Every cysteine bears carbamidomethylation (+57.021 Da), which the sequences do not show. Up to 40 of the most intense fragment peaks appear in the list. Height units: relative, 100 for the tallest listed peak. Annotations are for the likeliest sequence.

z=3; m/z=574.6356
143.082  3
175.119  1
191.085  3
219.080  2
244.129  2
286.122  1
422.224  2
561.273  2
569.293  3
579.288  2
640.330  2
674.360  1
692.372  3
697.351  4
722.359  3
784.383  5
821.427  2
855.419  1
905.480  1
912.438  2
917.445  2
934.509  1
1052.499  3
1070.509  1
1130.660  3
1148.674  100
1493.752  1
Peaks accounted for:
* 175.12 = y1
* 561.27 = y5
* 674.36 = y6
* 917.45 = y9
* 579.29 = b6
* 692.37 = b7
Best candidate: HLEAAGILGADISNANR - 0.90
Modifications: none | Precursor error: -0.4 ppm | Backbone bonds with an ion: 6 of 16 | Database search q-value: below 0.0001 | Neutral mass: 1720.885 Da | Order not fixed by the main ion series: H1-G6, G9-D11, S13-N16

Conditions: Conditions of this sample: organism: Cuerna striata; material: spermatostyles (pooled from several males); extract: SDS-PAGE gel slice, in-gel tryptic digest; fraction: gel slice 3. Enzyme: trypsin. The measurements were made on Orbitrap Fusion Lumos.